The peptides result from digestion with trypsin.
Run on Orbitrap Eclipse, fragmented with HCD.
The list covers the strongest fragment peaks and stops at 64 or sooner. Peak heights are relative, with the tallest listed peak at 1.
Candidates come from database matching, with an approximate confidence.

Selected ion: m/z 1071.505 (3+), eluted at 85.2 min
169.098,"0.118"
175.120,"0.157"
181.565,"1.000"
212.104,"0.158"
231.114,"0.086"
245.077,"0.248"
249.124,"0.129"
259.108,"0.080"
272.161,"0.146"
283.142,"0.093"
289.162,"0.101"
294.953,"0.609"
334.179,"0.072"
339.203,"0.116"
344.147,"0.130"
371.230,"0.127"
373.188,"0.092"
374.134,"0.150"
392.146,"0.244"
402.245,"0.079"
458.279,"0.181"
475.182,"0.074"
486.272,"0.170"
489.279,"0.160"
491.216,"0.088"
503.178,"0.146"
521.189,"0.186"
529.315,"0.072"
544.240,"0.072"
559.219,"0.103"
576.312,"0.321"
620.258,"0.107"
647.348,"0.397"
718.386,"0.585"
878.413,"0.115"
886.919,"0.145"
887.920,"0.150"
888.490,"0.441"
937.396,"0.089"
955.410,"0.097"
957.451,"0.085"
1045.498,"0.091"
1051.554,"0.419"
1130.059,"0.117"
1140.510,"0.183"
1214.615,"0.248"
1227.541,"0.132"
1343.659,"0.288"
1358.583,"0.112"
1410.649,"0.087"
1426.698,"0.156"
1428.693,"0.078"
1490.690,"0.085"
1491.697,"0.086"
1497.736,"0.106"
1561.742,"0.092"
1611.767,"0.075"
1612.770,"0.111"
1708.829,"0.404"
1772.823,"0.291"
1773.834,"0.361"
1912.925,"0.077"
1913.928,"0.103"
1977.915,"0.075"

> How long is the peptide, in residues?
28 residues.

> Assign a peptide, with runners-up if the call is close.
#1 EFDEVYTAPALGFPNAM[Oxidation]EYYK[Acetyl]AASSINR, probability 0.99

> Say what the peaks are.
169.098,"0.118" internal-AP
175.120,"0.157" y1
181.565,"1.000" ?
212.104,"0.158" internal-PN
231.114,"0.086" ?
245.077,"0.248" internal-DE
249.124,"0.129" a2
259.108,"0.080" b2-H2O
272.161,"0.146" ?
283.142,"0.093" internal-PNA
289.162,"0.101" y2
294.953,"0.609" ?
334.179,"0.072" internal-YK[Acetyl]
339.203,"0.116" internal-PALG
344.147,"0.130" internal-DEV
371.230,"0.127" ?
373.188,"0.092" ?
374.134,"0.150" b3-H2O
392.146,"0.244" b3
402.245,"0.079" y3
458.279,"0.181" ?
475.182,"0.074" ?
486.272,"0.170" internal-PALGF
489.279,"0.160" y4
491.216,"0.088" internal-FDEV
503.178,"0.146" b4-H2O
521.189,"0.186" b4
529.315,"0.072" ?
544.240,"0.072" ?
559.219,"0.103" internal-PNAM[Oxidation]E
576.312,"0.321" y5
620.258,"0.107" b5
647.348,"0.397" y6
718.386,"0.585" y7
878.413,"0.115" y15-NH3^2+
886.919,"0.145" y15^2+
887.920,"0.150" ?
888.490,"0.441" y8
937.396,"0.089" b8-H2O
955.410,"0.097" b8
957.451,"0.085" ?
1045.498,"0.091" y18^2+
1051.554,"0.419" y9
1130.059,"0.117" ?
1140.510,"0.183" ?
1214.615,"0.248" y10
1227.541,"0.132" ?
1343.659,"0.288" y11
1358.583,"0.112" ?
1410.649,"0.087" ?
1426.698,"0.156" y12-CH4SO
1428.693,"0.078" ?
1490.690,"0.085" y12
1491.697,"0.086" y12 isotope
1497.736,"0.106" y13-CH4SO
1561.742,"0.092" y13
1611.767,"0.075" ?
1612.770,"0.111" ?
1708.829,"0.404" y15-CH4SO
1772.823,"0.291" y15
1773.834,"0.361" y15 isotope
1912.925,"0.077" y17-CH4SO
1913.928,"0.103" y17-CH4SO isotope
1977.915,"0.075" ?